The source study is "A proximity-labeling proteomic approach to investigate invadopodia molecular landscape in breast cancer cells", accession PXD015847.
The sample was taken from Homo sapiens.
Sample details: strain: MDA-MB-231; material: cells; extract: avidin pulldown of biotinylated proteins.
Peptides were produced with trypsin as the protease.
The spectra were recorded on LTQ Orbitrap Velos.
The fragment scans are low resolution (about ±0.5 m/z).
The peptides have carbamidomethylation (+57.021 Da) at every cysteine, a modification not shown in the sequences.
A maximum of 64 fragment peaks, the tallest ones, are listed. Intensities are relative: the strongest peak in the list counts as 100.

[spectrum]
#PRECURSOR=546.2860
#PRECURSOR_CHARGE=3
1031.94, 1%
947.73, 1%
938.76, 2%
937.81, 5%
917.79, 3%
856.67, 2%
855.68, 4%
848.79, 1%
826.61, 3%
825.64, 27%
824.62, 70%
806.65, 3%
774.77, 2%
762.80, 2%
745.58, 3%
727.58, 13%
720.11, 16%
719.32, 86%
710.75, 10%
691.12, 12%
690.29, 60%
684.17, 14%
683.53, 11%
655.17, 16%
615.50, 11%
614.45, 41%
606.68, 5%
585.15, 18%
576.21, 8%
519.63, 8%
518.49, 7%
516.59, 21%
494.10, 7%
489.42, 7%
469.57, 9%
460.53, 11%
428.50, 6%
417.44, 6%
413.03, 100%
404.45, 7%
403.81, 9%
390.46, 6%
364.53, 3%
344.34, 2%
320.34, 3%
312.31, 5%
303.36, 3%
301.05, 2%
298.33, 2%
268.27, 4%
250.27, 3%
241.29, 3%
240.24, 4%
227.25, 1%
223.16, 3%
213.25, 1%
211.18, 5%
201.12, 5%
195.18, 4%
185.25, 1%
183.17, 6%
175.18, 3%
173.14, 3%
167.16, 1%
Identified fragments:
y1: 175.18
y13^2: 745.58
b6: 719.32
b7^2: 403.81
b8^2: 460.53
y9^2 or b9^2: 516.59
Top hit: M(ox)TDKNISLIIMDAR (long shot)
Neutral mass: 1635.836 Da